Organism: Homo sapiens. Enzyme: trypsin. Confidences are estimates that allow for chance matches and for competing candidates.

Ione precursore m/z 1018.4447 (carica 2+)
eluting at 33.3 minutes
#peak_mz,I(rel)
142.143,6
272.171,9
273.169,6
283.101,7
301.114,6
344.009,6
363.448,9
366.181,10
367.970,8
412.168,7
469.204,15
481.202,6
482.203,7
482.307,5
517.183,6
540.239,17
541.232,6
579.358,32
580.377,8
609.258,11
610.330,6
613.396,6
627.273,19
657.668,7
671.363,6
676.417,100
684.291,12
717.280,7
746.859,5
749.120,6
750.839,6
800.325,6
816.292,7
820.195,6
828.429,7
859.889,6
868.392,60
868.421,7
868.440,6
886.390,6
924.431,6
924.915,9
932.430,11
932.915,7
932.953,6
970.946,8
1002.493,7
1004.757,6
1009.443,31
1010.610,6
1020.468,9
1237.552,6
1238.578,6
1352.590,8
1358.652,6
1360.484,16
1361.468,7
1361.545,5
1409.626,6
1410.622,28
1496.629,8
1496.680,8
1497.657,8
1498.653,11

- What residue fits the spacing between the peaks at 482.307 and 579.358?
  The match is proline (P): gap 97.051, residue mass 97.053.

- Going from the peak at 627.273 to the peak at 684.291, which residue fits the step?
  The spacing of 57.018 matches glycine (G), whose residue mass is 57.021.

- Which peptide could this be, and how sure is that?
  GDQPAASGDSDDDEPPPLPR
Confidence: confident

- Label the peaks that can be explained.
  y2: 272.171
b3-H2O: 283.101
b3: 301.114
b5: 469.204
y4: 482.307
b6: 540.239
y5: 579.358
b7-H2O: 609.258
b7: 627.273
y6: 676.417
b8: 684.291
y17-NH3++: 859.889
y17++: 868.392
y18++: 932.430
parent-H2O++: 1009.443
y11: 1237.552
y12: 1352.590
b14: 1360.484
y13: 1409.626
y14: 1496.629

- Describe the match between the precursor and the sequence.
  The computed m/z is 1018.4456; the error is therefore -0.9 ppm.